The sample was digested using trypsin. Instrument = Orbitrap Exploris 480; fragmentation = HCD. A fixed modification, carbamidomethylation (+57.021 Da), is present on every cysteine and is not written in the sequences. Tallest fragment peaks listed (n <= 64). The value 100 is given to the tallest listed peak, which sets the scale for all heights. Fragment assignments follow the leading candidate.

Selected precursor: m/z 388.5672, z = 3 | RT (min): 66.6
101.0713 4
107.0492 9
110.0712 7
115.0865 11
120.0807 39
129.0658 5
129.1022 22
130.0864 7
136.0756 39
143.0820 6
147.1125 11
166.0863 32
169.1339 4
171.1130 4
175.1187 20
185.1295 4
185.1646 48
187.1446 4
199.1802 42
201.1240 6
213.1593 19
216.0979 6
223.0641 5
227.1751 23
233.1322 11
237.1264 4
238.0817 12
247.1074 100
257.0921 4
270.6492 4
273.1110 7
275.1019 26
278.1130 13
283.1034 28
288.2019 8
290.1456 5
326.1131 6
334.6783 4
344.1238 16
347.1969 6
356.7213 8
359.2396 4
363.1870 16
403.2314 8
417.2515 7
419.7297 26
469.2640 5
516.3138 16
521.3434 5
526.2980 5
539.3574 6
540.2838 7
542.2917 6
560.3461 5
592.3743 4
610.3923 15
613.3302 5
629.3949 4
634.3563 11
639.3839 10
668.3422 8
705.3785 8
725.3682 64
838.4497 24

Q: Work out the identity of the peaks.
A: 175.1187 -> y(1) +R, 290.1456 -> y(2) +D, 403.2314 -> y(3) +I, 540.2838 -> y(4) +H, 270.6492 -> y(4)^2, 668.3422 -> y(6) +GA, 334.6783 -> y(6)^2, 725.3682 -> y(7) +G, 363.1870 -> y(7)^2, 838.4497 -> y(8) +L, 419.7297 -> y(8)^2, 469.2640 -> y(9)^2 +V, 227.1751 -> b(2) +IL, 199.1802 -> a(2), 110.0712 -> imm. H

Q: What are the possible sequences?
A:
* ILVLGGAHIDR (confident, 99%)

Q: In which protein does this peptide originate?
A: Ribokinase (Ec 2.7.1.15) (rbsK3, Q1MFZ7, Rhizobium johnstonii), residues 5 to 15; the same sequence is also encoded elsewhere (other genes: 18).

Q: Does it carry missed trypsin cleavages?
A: None.

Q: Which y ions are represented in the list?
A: y1, y2, y3, y4, y6, y7, y8 and y9.